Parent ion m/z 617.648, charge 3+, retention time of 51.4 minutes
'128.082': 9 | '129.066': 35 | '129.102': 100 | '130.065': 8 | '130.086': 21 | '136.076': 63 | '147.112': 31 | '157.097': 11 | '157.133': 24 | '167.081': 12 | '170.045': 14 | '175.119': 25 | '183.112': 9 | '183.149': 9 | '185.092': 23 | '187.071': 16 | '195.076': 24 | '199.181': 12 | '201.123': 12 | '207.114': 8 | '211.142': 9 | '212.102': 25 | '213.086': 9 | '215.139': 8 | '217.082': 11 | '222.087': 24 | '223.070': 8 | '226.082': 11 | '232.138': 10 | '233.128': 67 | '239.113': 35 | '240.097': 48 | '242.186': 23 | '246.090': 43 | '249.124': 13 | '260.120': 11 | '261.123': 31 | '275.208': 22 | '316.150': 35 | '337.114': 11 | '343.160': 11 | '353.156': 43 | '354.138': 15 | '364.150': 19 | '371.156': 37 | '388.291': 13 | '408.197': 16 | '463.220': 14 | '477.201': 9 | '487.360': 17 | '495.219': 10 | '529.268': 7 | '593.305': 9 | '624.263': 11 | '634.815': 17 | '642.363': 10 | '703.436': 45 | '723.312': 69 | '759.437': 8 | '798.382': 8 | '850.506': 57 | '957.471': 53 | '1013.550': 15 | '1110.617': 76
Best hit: QQNPSGEPYFSEVLKK
How sure: very strong
Monoisotopic mass: 1849.9210 Da
Explained intensity: 52%
Bonds covered: 7 of 15
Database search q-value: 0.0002
Source protein: Exonuclease family protein (BG04_4687, A0A0B6ATF4)
Position in protein: 168-183
Organism: Priestia megaterium
Ions assigned: 129.102 -> y1-H2O, 1110.617 -> y9, 723.312 -> b7-H2O, 136.076 -> Imm-Y, 850.506 -> y7, 240.097 -> b2-NH3, 703.436 -> y6, 353.156 -> b3-H2O, 371.156 -> internal PSGE, 239.113 -> b2-H2O, 316.150 -> internal SEV, 147.112 -> y1, 275.208 -> y2, 130.086 -> y1-NH3, 364.150 -> internal FSE, 487.360 -> y4, 354.138 -> b3-NH3, 463.220 -> internal FSEV, 388.291 -> y3, 624.263 -> internal PYFSE, 495.219 -> internal PYFS

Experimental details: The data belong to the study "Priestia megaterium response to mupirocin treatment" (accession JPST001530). Species sampled: Priestia megaterium NBRC 15308 = ATCC 14581. The sample: strain: NBRC 15308 (ATCC 14581). Protein digestion was performed with trypsin. These spectra were measured on Q Exactive.